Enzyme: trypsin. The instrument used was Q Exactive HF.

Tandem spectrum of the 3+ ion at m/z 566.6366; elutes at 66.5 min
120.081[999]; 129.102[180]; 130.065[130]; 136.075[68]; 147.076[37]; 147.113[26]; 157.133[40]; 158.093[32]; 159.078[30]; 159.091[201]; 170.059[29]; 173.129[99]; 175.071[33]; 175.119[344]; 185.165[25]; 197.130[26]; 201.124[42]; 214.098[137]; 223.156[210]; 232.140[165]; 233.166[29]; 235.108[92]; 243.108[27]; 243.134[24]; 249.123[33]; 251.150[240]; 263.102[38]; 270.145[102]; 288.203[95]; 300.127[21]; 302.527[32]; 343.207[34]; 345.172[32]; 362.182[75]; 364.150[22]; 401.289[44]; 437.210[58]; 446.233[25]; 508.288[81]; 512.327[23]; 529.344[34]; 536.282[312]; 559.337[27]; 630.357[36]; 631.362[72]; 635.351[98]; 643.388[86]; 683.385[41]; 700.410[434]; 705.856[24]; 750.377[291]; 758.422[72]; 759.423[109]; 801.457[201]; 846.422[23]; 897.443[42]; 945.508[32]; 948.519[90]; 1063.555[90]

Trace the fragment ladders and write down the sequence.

The precursor, m/z 566.6366 with charge state 3+, has neutral mass 1696.888 Da.

Here is the y series, read from the C-terminus and starting from water plus a proton (19.018):
y1 175.119: +156.101 = R
y2 288.203: +113.084 = L/I
y3 401.289: +113.086 = L/I
y4 529.344: +128.055 = Q
y5 643.388: +114.044 = N
y6 700.410: +57.022 = G
y7 801.457: +101.047 = T
y8 948.519: +147.062 = F
y9 1063.555: +115.036 = D
The last y ion falls 634.34 short of MH+, which corresponds to a gap (residues unknown)

The b series is read from the N-terminus and starts from a proton (1.007):
b2 251.150: +250.143 = a gap consistent with H + L/I
b ion 437.210: +186.060 = a gap consistent with W, or A + D, or E + G
b ion 536.282: +99.072 = V
b ion 635.351: +99.069 = V
b ion 750.377: +115.026 = D
b ion 897.443: +147.066 = F

These singly charged ions give only part of the sequence: [gap 250.143][gap 186.060]VVDFTGNQLLR. Each L may be isoleucine.

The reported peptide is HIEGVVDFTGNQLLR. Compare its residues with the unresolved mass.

250.143 = HI (calculated 250.143)
186.060 = EG (calculated 186.064)
Peptide mass: 1696.890 Da (calculated).

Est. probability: 0.99
Fragment assignments:
  120.081 imm F
  700.410 y6
  175.119 y1
  536.282 b5
  750.377 b7
  251.150 b2
  223.156 a2
  801.457 y7
  635.351 b6
  288.203 y2
  235.108 int(DF-CO)
  948.519 y8
  1063.555 y9
  643.388 y5
  508.288 a5
  362.182 b3-H2O
  437.210 b4
  401.289 y3
  897.443 b8
  683.385 y6-NH3
  263.102 int(DF)
  529.344 y4
  249.123 int(FT)
  158.093 y1-NH3
  243.108 int(NQ)
  243.134 int(IE)
  705.856 b13^2
  364.150 int(DFT)